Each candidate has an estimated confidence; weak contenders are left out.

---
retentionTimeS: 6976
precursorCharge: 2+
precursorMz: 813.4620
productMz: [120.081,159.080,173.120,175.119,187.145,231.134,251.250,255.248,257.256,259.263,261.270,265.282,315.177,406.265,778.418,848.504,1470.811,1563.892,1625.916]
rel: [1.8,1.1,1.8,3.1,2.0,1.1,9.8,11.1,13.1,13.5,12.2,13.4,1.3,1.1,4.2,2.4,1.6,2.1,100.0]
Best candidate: [+304.2071]-TLTIDSIQFQR (90%)
Modifications: a TMTpro tag on the N-terminus | Elemental formula: C66[13C]7H121N17[15N]2O22 | Calculated monoisotopic mass: 1624.9109 Da | Intensity explained: 57% | Cleavages seen: 3 of 10 | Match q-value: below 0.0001 | Protein: Carnitine O-palmitoyltransferase 2, mitochondrial (Cpt2, G3GTN3) | Location: 441-451 | Organism: Cricetulus griseus | Observed mass: 1624.909 Da
Peak annotations: y1+ at 175.119, y6+ at 778.418, b1+ at 406.265, b5+ at 848.504, prec+ at 1625.916, immonium F at 120.081

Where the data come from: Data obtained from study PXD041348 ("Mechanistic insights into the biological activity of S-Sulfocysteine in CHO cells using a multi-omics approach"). The sample was taken from Cricetulus griseus. Recorded for this sample: run type: fraction series; strain: CHO-K1 GS; material: cells; extract: tryptic peptides, high pH reversed-phase fraction; fraction: fraction 3. Peptides were generated by digestion with trypsin. Instrument = timsTOF Pro.